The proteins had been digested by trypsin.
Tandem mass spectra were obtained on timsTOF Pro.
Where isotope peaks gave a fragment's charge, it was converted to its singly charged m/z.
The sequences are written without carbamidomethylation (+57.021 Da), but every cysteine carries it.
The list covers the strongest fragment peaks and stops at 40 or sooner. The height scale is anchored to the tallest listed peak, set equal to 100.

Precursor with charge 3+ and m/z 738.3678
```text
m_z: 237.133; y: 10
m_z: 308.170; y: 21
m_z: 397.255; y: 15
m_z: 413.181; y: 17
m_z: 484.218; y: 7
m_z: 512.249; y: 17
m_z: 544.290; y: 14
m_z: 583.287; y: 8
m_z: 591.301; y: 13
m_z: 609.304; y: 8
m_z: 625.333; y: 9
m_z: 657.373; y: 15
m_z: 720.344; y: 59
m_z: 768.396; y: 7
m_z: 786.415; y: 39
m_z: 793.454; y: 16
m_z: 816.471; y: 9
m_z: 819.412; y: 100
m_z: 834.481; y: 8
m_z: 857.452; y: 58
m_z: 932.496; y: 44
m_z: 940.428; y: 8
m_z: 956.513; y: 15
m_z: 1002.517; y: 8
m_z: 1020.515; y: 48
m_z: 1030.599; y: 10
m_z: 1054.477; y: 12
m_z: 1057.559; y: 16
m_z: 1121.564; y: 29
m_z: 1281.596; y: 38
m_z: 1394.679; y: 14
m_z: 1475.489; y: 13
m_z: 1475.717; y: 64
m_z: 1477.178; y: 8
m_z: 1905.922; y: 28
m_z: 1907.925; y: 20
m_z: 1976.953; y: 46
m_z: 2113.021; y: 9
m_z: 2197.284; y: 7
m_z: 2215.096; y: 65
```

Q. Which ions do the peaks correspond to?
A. y3 397.26; y4 544.29; y5 657.37; y6 786.42; y7 857.45; y8 1020.52; y9 1121.56; y10 1281.60; y11 1394.68; y15 1905.92; y16 1976.95; b2 237.13; b3 308.17; b5 591.30; b6 720.34; b7 819.41; b8 932.50; y7-CH4SO 793.45; y8-CH4SO 956.51; y9-CH4SO 1057.56; internal PWE 413.18; internal APWE 484.22; internal PWEV 512.25; internal PWEVL 625.33

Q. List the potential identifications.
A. {"VHAPWEVLCTYAEIM(ox)HIK": "99%"}

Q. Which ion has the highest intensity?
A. Peak at m/z 819.412, assigned b7: the first 7 residues (VHAPWEV), charge 1+.

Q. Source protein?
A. Anoctamin-6 (Ano6, Q6P9J9), residues 128 to 145.

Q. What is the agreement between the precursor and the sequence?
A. The error is +0.3 ppm, given a calculated m/z of 738.3676.